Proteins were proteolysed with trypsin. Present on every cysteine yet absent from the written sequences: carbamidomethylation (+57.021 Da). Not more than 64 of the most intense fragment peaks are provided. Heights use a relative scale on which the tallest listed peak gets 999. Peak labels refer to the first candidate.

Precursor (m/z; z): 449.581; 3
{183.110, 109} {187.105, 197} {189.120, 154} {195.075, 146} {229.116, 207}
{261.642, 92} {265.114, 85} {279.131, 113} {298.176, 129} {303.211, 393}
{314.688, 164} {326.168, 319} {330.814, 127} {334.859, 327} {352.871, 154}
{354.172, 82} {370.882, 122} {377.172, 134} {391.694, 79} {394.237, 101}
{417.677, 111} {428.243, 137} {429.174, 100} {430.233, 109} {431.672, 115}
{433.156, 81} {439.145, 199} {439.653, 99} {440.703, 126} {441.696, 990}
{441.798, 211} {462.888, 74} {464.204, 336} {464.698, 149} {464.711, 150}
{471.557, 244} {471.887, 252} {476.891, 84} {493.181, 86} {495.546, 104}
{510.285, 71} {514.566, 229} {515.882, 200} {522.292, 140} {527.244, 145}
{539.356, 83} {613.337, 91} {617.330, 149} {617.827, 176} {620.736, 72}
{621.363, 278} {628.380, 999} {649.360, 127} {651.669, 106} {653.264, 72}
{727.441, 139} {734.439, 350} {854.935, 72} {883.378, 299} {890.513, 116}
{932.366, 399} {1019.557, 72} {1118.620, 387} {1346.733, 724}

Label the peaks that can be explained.
229.116 b2+ | 303.211 y2+ | 314.688 y5++ | 510.285 y8++ | 617.330 y10++ | 617.827 y10++ isotope | 628.380 y5+ | 727.441 y6+ | 890.513 y7+ | 1019.557 y8+ | 1118.620 y9+ | 1346.733 p+

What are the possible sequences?
LDVEYVPIDKR (99%)

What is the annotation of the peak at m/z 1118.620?
At m/z 1118.620 the ion is y9+, which denotes the last 9 residues (VEYVPIDKR), charge 1+.

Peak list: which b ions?
b2.

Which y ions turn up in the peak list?
y2, y5, y6, y7, y8, y9 and y10.